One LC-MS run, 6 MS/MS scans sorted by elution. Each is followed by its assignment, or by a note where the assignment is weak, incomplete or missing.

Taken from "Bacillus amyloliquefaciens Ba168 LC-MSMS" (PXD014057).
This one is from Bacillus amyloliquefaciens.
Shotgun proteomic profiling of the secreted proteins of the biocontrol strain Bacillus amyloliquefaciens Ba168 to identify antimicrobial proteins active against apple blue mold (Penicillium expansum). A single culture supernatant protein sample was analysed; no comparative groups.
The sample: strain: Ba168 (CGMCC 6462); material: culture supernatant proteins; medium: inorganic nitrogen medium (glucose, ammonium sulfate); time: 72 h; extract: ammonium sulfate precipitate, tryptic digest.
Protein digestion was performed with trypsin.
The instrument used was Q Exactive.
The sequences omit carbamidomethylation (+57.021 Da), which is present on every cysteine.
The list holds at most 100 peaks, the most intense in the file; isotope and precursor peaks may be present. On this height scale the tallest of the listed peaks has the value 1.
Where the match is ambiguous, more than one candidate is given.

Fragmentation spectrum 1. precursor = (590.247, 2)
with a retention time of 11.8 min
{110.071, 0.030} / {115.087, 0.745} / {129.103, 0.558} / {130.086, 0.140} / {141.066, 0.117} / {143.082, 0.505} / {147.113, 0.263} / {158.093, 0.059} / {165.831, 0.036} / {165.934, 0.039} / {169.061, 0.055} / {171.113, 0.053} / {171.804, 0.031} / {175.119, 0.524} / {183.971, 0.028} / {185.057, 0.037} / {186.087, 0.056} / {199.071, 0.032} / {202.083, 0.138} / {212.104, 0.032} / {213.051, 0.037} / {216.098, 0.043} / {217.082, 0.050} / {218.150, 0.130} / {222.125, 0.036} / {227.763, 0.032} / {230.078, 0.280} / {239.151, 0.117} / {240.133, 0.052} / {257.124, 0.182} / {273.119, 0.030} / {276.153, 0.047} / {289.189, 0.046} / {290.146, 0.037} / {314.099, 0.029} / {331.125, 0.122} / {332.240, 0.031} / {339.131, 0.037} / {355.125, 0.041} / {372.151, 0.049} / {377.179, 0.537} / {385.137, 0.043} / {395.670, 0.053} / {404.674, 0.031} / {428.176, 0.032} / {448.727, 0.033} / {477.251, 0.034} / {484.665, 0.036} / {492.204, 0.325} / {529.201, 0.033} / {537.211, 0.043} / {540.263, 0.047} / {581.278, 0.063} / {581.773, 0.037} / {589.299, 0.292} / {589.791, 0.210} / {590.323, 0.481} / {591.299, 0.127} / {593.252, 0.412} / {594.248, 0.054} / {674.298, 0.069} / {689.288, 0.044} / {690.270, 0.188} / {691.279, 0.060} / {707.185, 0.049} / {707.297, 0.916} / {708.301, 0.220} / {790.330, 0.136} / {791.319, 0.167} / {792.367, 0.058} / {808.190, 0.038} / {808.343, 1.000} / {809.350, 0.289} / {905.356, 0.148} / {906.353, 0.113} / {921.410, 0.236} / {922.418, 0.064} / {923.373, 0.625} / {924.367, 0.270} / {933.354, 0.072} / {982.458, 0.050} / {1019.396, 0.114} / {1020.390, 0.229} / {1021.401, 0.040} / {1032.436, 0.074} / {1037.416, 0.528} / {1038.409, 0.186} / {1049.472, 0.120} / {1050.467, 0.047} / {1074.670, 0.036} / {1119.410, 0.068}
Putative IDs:
1. AANDTNTDSDR - 99%
Elemental formula: C43H70N16O23; Calculated mass: 1178.4800 Da; Explained intensity: 64%; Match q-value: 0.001; Observed mass: 1178.479 Da; Peptide ends: one end was not made by the enzyme
Matched peaks: 115.087: a2, 143.082: b2, 158.093: y1-NH3, 175.119: y1, 186.087: int AN, 199.071: int DT-H2O, 202.083: int ND-CO, 216.098: int TN, 217.082: int DT, 230.078: int ND, 257.124: b3, 273.119: y2-NH3, 290.146: y2, 331.125: int NDT, 355.125: b4-NH3, 372.151: b4, 377.179: y3, 395.670: y7-H2O 2+, 404.674: y7 2+, 492.204: y4, 593.252: y5, 689.288: y6-H2O, 690.270: y6-NH3, 691.279: y6-NH3 M+1, 707.297: y6, 708.301: y6 M+1, 790.330: y7-H2O, 791.319: y7-NH3, 808.343: y7, 809.350: y7 M+1, 905.356: y8-H2O, 906.353: y8-H2O M+1, 923.373: y8, 1019.396: y9-H2O, 1020.390: y9-NH3, 1021.401: y9-NH3 M+1, 1037.416: y9

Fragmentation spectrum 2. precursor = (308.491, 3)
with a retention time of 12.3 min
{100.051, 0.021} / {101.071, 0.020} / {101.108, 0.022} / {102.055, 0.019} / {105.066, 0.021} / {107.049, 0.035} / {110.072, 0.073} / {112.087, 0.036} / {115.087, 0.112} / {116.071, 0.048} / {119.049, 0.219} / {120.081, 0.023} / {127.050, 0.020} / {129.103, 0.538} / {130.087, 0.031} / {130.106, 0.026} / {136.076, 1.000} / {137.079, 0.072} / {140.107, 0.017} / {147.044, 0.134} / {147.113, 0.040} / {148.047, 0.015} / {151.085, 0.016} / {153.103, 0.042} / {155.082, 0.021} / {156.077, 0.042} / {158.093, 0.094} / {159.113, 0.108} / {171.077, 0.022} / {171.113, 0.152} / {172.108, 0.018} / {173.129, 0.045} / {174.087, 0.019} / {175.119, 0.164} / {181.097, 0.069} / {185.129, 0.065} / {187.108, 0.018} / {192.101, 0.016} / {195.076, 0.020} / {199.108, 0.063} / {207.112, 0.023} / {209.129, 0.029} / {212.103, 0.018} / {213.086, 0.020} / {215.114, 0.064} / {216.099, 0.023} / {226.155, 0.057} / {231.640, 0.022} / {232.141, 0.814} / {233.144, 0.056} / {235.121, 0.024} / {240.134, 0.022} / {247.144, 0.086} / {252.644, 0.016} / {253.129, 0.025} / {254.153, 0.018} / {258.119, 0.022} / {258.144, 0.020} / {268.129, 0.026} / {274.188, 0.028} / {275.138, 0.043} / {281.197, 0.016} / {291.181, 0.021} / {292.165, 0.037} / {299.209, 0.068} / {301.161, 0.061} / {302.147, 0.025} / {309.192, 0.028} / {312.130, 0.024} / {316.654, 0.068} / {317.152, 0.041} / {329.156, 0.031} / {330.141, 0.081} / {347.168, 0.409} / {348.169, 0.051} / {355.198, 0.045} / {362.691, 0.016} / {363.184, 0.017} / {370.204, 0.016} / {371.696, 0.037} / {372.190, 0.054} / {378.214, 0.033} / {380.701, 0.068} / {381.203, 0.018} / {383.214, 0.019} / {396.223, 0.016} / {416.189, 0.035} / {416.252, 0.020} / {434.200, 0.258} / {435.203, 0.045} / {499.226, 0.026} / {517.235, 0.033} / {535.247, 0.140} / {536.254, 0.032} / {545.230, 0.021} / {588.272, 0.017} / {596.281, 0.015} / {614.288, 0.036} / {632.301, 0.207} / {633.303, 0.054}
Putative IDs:
1. YKPTSN(+0.98)GR - 99%
Elemental formula: C39H62N12O14; Calculated mass: 922.4508 Da; Explained intensity: 62%; Protein: Large ribosomal subunit protein uL2 (rplB, A0A0D7XL83); Observed mass: 922.451 Da
Matched peaks: 101.108: immonium K, 112.087: immonium R-NH3, 136.076: immonium Y, 137.079: immonium Y M+1, 158.093: y1-NH3, 171.113: int PT-CO, 174.087: y3 2+, 175.119: y1, 181.097: int PT-H2O, 199.108: int PT, 215.114: y2-NH3, 226.155: int KP, 232.141: y2, 233.144: y2 M+1, 268.129: y5 2+, 275.138: b2-NH3, 292.165: b2, 316.654: y6 2+, 317.152: y6 2+ M+1, 329.156: y3-H2O, 330.141: y3-NH3, 347.168: y3, 348.169: y3 M+1, 371.696: y7-H2O 2+, 372.190: b3-NH3, 380.701: y7 2+, 381.203: y7 2+ M+1, 416.189: y4-H2O, 434.200: y4, 435.203: y4 M+1, 517.235: y5-H2O, 535.247: y5, 536.254: y5 M+1, 614.288: y6-H2O, 632.301: y6, 633.303: y6 M+1

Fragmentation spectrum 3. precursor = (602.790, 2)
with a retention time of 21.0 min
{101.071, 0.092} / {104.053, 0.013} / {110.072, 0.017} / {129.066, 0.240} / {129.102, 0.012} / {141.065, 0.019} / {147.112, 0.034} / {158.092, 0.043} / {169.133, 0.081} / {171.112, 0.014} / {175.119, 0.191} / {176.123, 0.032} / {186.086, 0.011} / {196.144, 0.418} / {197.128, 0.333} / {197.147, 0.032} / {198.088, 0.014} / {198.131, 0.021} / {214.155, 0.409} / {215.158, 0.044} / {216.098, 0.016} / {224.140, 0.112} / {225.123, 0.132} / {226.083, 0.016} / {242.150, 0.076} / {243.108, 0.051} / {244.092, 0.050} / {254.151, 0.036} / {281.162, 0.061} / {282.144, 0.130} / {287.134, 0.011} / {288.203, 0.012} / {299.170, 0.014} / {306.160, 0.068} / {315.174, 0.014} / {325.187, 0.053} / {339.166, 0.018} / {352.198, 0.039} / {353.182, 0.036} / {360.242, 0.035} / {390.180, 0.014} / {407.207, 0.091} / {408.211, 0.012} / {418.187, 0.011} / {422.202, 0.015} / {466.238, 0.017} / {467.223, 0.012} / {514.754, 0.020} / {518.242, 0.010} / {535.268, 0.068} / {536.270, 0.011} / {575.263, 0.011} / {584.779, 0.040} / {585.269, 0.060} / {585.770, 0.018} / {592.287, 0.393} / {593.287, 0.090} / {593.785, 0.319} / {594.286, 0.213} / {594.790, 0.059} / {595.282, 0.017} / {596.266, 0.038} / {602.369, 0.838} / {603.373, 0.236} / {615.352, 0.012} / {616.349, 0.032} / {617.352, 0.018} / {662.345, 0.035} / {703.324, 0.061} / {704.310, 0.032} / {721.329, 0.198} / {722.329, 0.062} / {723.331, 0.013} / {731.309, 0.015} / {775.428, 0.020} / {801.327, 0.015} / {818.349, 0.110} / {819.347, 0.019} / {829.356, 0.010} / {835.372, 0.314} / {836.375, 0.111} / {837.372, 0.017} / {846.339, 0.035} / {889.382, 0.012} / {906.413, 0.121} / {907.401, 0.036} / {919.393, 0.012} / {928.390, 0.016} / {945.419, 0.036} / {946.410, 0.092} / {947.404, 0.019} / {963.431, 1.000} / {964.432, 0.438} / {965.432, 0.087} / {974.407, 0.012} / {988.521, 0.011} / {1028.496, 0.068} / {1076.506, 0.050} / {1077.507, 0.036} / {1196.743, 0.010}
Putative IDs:
1. QIGRDAMEER - 40%
Observed mass: 1203.565 Da
Matched peaks: 101.071: a1, 104.053: immonium M, 158.092: y1-NH3, 171.112: int IG, 175.119: y1, 176.123: y1 M+1, 214.155: a2, 215.158: a2 M+1, 224.140: b2-H2O, 225.123: b2-NH3, 242.150: b2, 281.162: b3-H2O, 282.144: b3-NH3, 287.134: y2-NH3, 299.170: b3, 593.785: parent-H2O 2+, 594.286: parent-H2O 2+ M+1, 594.790: parent-H2O 2+ M+2, 889.382: y7-NH3, 906.413: y7, 945.419: y8-H2O, 946.410: y8-NH3, 963.431: y8, 964.432: y8 M+1, 965.432: y8 M+2, 1076.506: y9, 1077.507: y9 M+1

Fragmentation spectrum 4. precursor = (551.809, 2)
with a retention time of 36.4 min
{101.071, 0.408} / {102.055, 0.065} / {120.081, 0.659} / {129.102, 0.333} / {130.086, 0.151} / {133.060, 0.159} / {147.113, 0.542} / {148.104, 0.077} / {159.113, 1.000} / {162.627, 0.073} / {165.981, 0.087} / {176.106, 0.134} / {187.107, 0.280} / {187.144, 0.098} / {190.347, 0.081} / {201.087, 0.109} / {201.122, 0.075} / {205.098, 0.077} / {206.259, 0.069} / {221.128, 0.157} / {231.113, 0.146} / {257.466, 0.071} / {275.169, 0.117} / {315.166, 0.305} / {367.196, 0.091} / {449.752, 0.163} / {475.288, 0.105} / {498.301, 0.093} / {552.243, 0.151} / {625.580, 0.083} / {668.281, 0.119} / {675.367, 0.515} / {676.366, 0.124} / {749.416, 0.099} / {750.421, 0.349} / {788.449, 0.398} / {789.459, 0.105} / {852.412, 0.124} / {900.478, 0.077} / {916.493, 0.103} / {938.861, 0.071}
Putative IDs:
1. SVQIAESLQK - 99%
Elemental formula: C47H83N13O17; Calculated mass: 1101.6030 Da; Explained intensity: 61%; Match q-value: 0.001; Protein: Aspartate-semialdehyde dehydrogenase (asd, A0AAP4DIW5); Observed mass: 1101.603 Da; Peptide ends: one end was not made by the enzyme
Matched peaks: 101.071: immonium Q, 102.055: immonium E, 129.102: y1-H2O, 130.086: y1-NH3, 147.113: y1, 159.113: a2, 187.107: b2, 201.087: int AE, 201.122: int SL, 275.169: y2, 315.166: b3, 449.752: y8-H2O 2+, 475.288: y4, 675.367: y6, 676.366: y6 M+1, 788.449: y7, 789.459: y7 M+1, 916.493: y8

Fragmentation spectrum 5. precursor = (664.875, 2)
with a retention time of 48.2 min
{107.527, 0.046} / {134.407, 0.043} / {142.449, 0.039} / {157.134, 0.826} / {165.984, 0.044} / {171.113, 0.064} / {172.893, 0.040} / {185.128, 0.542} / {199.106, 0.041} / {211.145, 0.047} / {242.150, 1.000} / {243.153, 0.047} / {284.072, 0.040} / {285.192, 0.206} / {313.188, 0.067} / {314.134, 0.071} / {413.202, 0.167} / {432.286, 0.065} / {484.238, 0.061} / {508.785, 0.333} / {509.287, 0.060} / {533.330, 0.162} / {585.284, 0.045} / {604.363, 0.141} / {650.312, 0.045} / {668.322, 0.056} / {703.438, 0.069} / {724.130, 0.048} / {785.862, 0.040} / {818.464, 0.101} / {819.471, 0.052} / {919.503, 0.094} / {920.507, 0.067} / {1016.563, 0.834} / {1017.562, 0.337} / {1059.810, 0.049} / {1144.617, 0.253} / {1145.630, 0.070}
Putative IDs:
1. AIGASGEGKELLAL - 30%
Observed mass: 1327.735 Da
Matched peaks: 157.134: a2, 171.113: int IG, 185.128: b2, 242.150: b3, 243.153: b3 M+1, 285.192: a4, 313.188: b4, 508.785: y10 2+, 509.287: y10 2+ M+1, 1016.563: y10, 1017.562: y10 M+1, 1144.617: y12, 1145.630: y12 M+1

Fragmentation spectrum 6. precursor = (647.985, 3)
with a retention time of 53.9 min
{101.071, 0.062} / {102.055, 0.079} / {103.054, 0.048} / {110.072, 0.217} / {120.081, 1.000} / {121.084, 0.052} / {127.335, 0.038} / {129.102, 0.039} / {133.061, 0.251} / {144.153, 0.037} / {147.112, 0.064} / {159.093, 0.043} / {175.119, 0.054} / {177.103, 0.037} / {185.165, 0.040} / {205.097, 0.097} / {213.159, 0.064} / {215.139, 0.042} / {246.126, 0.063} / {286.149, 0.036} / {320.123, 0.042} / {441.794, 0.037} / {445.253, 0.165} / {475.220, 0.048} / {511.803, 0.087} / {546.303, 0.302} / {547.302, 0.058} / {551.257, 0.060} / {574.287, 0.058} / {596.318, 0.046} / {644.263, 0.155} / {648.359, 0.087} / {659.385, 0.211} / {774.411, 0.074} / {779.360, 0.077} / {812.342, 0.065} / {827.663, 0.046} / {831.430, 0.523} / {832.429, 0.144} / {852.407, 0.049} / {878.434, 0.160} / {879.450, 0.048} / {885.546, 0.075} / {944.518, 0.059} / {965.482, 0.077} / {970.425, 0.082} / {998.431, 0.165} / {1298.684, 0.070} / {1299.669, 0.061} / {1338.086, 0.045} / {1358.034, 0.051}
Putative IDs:
1. FGGMNHPAWIGDLTAAQR - 99%
Elemental formula: C86H128N26O24S; Calculated mass: 1940.9316 Da; Explained intensity: 65%; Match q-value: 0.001; Protein: Glucuronoxylanase XynC (ynfF, Q70K02); Observed mass: 1940.933 Da; Peptide ends: one end was not made by the enzyme
Matched peaks: 101.071: immonium Q, 110.072: immonium H, 120.081: immonium F, 121.084: immonium F M+1, 159.093: immonium W, 175.119: y1, 177.103: a2, 205.097: b2, 215.139: int LT, 286.149: y2-NH3, 445.253: y4, 546.303: y5, 547.302: y5 M+1, 644.263: b6, 659.385: y6, 774.411: y7, 812.342: b8, 831.430: y8, 832.429: y8 M+1, 944.518: y9, 998.431: b9, 1298.684: y12